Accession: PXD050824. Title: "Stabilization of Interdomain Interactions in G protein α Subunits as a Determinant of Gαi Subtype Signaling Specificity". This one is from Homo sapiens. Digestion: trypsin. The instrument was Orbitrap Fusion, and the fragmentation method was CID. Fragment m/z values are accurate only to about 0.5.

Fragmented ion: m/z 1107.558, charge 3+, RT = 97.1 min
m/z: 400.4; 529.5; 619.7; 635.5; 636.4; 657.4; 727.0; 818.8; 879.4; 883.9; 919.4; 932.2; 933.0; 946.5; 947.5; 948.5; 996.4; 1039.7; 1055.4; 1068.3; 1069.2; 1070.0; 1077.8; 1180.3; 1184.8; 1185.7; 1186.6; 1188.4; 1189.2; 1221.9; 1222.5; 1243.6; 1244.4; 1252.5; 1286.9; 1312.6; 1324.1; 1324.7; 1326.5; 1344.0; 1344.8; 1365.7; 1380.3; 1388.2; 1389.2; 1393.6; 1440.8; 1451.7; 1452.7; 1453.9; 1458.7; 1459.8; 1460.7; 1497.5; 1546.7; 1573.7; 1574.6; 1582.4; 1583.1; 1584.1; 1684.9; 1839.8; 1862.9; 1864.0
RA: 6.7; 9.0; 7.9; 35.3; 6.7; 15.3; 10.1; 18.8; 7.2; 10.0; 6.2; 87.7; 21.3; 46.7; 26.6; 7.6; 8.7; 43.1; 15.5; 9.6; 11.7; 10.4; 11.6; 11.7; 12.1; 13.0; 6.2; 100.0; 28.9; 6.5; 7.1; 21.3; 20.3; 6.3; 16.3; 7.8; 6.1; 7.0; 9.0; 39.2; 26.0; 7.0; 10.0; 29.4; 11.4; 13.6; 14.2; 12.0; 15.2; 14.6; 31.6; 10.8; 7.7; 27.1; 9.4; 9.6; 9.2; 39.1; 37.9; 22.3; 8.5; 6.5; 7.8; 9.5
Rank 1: [TMT6plex]-VAEQC[Carbamidomethyl]EPAESQPEALSEK[TMT6plex]EDVC[Carbamidomethyl]K[TMT6plex]
ID confidence: 0.99
Elemental formula: C131[13C]12H233N32[15N]3O50S2; Monoisotopic mass: 3319.6521 Da; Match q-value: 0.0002; Species: Homo sapiens
Identified fragments:
635.5 → y3 +VC[Carbamidomethyl]K[TMT6plex]
879.4 → y5 +ED
1365.7 → y7 +EK[TMT6plex]
727.0 → y8++ +S
883.9 → y11++ +EAL
1862.9 → y12 +P
932.2 → y12++
996.4 → y13++ +Q
1039.7 → y14++ +S
1188.4 → y17++ +PAE
400.4 → b2 +[TMT6plex]-VA
657.4 → b4 +EQ
946.5 → b6 +C[Carbamidomethyl]E
1243.6 → b9 +PAE
1458.7 → b11 +SQ
1684.9 → b13 +PE
1221.9 → b18++
1344.0 → b20++ +ED
1393.6 → b21++ +V
1312.6 → b10-H2O
1440.8 → b11-H2O
636.4 → y3 iso1
947.5 → b6 iso1
1244.4 → b9 iso1
1459.8 → b11 iso1
1864.0 → y12 iso1